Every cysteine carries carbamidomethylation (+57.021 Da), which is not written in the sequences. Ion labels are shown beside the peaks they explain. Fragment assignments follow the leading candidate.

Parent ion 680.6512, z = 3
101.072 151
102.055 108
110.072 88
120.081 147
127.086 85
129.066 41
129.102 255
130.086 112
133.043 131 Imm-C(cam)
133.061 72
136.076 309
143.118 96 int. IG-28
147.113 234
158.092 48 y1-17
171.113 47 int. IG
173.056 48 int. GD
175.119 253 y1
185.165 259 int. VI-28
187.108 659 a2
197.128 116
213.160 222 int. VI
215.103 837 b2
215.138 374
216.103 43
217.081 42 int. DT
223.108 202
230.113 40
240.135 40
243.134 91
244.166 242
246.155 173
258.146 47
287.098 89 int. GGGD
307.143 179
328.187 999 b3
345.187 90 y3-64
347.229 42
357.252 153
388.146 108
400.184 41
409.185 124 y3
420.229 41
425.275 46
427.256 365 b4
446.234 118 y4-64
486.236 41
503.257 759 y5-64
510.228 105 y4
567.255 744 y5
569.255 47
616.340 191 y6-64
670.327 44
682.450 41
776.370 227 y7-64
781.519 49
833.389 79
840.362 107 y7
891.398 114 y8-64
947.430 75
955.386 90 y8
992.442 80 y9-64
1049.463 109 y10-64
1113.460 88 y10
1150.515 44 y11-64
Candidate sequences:
- DVIVIGGGDTGTDCIGTSM(+15.99)R (0.99)
Molecular formula: C81H138N24O33S2
Calculated mass: 2038.9300 Da
Matched intensity: 64%
Organism: Phaeodactylum tricornutum
Neutral mass: 2038.932 Da
Order not fixed by the main ion series: D1-V2, I5-T10, G11-T12, C14-I15, S18-M19

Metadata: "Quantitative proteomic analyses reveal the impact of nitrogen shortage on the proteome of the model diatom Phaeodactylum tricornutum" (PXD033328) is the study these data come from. The origin of the sample is Phaeodactylum tricornutum. Conditions of this sample: strain: Pt1 CCMP2561; material: cells; time: 7 days. The enzyme used for digestion was trypsin. Setup: Q Exactive HF, HCD.